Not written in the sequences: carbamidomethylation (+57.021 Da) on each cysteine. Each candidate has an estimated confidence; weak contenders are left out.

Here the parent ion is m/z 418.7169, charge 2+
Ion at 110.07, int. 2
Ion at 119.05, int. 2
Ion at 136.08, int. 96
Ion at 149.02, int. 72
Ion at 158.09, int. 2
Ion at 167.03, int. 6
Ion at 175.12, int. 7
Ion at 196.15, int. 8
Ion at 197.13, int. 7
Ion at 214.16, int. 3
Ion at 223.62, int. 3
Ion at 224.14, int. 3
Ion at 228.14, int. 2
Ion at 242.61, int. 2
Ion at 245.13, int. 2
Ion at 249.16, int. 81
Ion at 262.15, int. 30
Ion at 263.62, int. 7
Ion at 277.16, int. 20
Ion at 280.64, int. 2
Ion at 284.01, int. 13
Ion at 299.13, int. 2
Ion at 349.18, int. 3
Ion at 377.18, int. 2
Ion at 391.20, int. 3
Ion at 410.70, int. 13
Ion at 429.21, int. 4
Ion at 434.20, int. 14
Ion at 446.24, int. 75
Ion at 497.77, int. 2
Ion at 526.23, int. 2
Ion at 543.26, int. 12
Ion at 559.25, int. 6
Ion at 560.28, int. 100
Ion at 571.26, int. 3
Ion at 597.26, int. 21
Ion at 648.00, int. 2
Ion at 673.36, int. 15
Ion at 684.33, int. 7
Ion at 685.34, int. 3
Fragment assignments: 175.12: y1 +R, 262.15: y2 +S, 349.18: y3 +S, 446.24: y4 +P, 223.62: y4^2+, 560.28: y5 +N, 280.64: y5^2+, 673.36: y6 +L, 277.16: b2 +YL, 391.20: b3 +N, 158.09: y1-NH3, 245.13: y2-NH3, 429.21: y4-NH3, 543.26: y5-NH3, 249.16: a2, 228.14: internal LN, 299.13: internal NPS, 136.08: immonium Y
Best hit: YLNPSSR
Chance of being right: 0.99
Chemical formula: C36H57N11O12
Theoretical neutral mass: 835.4188 Da
Mass error: +0.5 ppm
Intensity explained: 70%
Bond coverage: 6 of 6
From protein: Cerebral cavernous malformations 2 protein (CCM2, Q9BSQ5)
Position in protein: 79-85
Observed mass: 835.419 Da

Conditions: The sample originates from Homo sapiens. Fragmented using HCD.